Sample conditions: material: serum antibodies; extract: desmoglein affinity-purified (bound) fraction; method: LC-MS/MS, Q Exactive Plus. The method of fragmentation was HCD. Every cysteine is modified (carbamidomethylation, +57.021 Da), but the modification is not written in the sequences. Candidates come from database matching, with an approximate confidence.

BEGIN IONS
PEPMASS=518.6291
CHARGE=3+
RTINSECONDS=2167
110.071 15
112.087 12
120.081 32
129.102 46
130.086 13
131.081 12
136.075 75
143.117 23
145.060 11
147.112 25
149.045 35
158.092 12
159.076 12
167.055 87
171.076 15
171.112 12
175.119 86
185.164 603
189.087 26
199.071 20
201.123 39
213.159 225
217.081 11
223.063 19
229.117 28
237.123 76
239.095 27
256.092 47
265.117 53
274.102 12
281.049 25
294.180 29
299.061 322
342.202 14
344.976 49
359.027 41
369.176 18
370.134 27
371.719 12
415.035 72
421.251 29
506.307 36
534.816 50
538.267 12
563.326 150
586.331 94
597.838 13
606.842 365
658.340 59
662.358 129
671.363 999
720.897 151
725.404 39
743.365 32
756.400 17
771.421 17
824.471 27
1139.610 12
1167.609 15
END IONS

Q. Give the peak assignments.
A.
112.09 → immonium R-NH3
145.06 → internal-SG
158.09 → y1-NH3
175.12 → y1
185.16 → a2
189.09 → internal-ES-CO
199.07 → internal-ES-H2O
201.12 → internal-SL
213.16 → b2
217.08 → internal-ES
256.09 → internal-ESG-H2O
274.10 → internal-ESG
342.20 → b3
506.31 → y10++
534.82 → y11++
563.33 → y12++
586.33 → y6
597.84 → y13-H2O++
606.84 → y13++
662.36 → y14-H2O++
671.36 → y14++
720.90 → y15++

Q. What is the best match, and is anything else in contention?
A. {"LVESGGVVVQPGGSLR": "90%"}

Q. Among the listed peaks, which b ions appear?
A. b2 and b3.